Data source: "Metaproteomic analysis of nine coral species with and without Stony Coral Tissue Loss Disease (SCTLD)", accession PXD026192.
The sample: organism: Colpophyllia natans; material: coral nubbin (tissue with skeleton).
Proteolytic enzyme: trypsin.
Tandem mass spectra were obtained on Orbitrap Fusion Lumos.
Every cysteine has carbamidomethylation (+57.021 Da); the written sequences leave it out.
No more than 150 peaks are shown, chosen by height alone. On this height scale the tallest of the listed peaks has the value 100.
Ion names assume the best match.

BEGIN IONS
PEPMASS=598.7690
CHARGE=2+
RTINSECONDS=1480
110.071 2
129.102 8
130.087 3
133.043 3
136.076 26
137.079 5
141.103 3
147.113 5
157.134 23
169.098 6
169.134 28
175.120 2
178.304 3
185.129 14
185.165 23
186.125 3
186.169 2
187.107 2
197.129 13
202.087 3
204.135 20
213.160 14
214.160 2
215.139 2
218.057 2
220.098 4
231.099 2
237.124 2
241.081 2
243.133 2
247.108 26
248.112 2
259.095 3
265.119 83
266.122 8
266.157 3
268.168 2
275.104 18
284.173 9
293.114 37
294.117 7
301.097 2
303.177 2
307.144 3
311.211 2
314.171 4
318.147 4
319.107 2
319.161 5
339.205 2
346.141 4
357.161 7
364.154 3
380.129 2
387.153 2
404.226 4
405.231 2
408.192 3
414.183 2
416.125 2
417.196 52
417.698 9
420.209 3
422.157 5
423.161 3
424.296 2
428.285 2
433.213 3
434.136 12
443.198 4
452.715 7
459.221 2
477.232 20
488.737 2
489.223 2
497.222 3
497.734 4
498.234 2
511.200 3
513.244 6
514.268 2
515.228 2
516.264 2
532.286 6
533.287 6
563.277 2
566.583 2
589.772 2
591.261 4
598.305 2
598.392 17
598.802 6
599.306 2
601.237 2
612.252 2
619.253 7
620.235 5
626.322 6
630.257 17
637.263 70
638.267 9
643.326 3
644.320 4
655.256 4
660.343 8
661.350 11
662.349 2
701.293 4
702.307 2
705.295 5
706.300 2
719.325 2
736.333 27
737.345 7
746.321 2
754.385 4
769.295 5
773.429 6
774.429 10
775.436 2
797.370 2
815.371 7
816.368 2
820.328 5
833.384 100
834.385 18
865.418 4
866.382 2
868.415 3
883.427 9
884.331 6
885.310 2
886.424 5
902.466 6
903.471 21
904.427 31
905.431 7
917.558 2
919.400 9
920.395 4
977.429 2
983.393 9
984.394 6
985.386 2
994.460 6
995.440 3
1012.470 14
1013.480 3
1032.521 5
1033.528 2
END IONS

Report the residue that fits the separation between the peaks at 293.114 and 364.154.
Gap of 71.040 observed, consistent with residue mass 71.037 for alanine (A).

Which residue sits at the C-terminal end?
Residue: lysine (K).

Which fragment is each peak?
147.113 y1, 204.135 y2, 319.161 y3, 420.209 y4, 477.232 y5, 637.263 y6, 736.333 y7, 833.384 y8, 417.196 y8++, 904.427 y9, 452.715 y9++, 293.114 b2, 364.154 b3, 129.102 y1-H2O, 130.087 y1-NH3, 186.125 y2-H2O, 187.107 y2-NH3, 459.221 y5-H2O, 619.253 y6-H2O, 620.235 y6-NH3, 815.371 y8-H2O, 408.192 y8-H2O++, 275.104 b2-H2O, 346.141 b3-H2O, 443.198 b4-H2O, 265.119 a2, 141.103 internal-AP-CO, 169.098 internal-AP, 169.134 internal-PV-CO, 197.129 internal-PV, 268.168 internal-APV, 301.097 internal-CGT-H2O, 319.107 internal-CGT, 357.161 internal-PVC, 414.183 internal-PVCG, 434.136 internal-CGTD, 515.228 internal-PVCGT, 630.257 internal-PVCGTD, 133.043 imm. C(cam), 136.076 imm. Y, 137.079 imm. Y 13C, 266.122 a2 13C, 294.117 b2 13C, 417.698 y8++ 13C, 638.267 y6 13C, 816.368 y8-H2O 13C, 834.385 y8 13C, 905.431 y9 13C

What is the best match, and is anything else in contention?
EYAPVCGTDGK
Assignment confidence: very strong
Runners-up: none
Another precursor seems to contribute: YEELQQTAGR, charge 2, m/z 597.79; its peaks: 175.120 y1, 303.177 y3, 404.226 y4, 422.157 b3, 532.286 y5, 660.343 y6, 773.429 y7